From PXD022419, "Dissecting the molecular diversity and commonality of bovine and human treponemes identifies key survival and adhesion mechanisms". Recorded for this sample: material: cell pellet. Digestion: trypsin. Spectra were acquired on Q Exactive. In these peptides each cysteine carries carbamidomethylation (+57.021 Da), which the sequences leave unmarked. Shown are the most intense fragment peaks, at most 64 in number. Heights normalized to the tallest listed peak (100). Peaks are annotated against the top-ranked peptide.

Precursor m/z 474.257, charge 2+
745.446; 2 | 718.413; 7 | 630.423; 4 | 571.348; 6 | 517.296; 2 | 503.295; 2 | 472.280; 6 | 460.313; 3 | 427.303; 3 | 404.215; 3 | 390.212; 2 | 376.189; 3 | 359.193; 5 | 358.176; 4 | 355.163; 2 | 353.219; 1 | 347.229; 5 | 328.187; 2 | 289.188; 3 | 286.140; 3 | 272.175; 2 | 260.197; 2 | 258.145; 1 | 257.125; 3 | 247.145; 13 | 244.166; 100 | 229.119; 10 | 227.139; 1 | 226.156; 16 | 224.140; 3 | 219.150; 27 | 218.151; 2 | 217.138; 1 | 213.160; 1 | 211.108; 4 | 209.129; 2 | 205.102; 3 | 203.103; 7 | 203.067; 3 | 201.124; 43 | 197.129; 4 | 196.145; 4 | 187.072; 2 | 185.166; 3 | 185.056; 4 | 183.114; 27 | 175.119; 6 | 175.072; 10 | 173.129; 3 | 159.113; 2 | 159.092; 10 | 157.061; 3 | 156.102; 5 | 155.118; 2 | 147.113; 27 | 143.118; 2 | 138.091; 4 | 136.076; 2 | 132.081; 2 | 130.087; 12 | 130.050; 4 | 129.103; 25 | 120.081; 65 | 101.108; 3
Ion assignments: 147.11 is y_1, 260.20 is y_2, 347.23 is y_3, 460.31 is y_4, 630.42 is y_6, 745.45 is y_7, 203.07 is b_2, 129.10 is y_1-H2O, 130.09 is y_1-NH3, 185.06 is b_2-H2O, 175.07 is a_2, 101.11 is imm. K
Proposed sequence: DSDGLISIK [highly likely, 90%]
Modifications: none
Calculated monoisotopic mass: 946.4971 Da
Matched intensity: 18%
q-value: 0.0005
Precursor neutral mass: 946.499 Da
Order not shown by the fragments: D1-S2, G4-L5